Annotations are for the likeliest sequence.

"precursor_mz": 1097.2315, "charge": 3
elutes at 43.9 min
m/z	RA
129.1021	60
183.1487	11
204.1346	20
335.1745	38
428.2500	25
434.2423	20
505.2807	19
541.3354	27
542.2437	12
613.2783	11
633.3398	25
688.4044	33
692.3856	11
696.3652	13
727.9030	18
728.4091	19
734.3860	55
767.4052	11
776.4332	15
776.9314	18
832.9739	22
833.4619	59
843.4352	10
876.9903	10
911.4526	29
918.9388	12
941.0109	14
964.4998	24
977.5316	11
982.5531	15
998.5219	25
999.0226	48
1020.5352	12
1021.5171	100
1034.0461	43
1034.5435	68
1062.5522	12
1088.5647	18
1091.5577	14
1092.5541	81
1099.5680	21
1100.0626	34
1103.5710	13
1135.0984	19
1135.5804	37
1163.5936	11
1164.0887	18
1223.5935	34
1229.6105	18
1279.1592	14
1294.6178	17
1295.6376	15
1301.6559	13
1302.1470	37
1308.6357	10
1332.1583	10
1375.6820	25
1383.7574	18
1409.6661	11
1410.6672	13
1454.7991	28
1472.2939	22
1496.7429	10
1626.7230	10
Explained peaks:
204.13: y2
335.17: y3
434.24: y4
505.28: y5
633.34: y7
734.39: y8
833.46: y9
964.50: y10
1021.52: y11
1092.55: y12
1223.59: y13
1294.62: y14
1409.67: y15
1301.66: y26(2+)
428.25: b4
541.34: b5
688.40: b6
1383.76: b12
692.39: b12(2+)
1454.80: b13
727.90: b13(2+)
776.43: b14(2+)
832.97: b15(2+)
941.01: b17(2+)
998.52: b18(2+)
1034.05: b19(2+)
1099.57: b20(2+)
1135.10: b21(2+)
1163.59: b22(2+)
129.10: y1-18
1091.56: parent-17(3+)
542.24: internal PISED
696.37: internal PDRVID
728.41: b13(2+) 13C
776.93: b14(2+) 13C
999.02: b18(2+) 13C
1034.54: b19(2+) 13C
1100.06: b20(2+) 13C
1164.09: b22(2+) 13C
1302.15: y26(2+) 13C
1410.67: y15 13C
Best candidate: GLKELFPDRVIDAPISEDAMAGMVTGAAVMGK
Assignment confidence: firm
Other contenders: none in contention
Modified residues: none
Elemental formula: C143H237N37O45S3
Mass error: +5.2 ppm
Share of listed intensity explained: 78%
Cleavages seen: 20 of 31
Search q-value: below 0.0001
Species: Akkermansia muciniphila
Observed mass: 3288.673 Da

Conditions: The specimen is from Akkermansia muciniphila ATCC BAA-835. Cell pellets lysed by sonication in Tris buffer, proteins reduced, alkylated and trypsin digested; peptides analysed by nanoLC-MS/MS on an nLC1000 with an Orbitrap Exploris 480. The peptides come from proteins digested with trypsin. Instrument and fragmentation method: Orbitrap Exploris 480, HCD.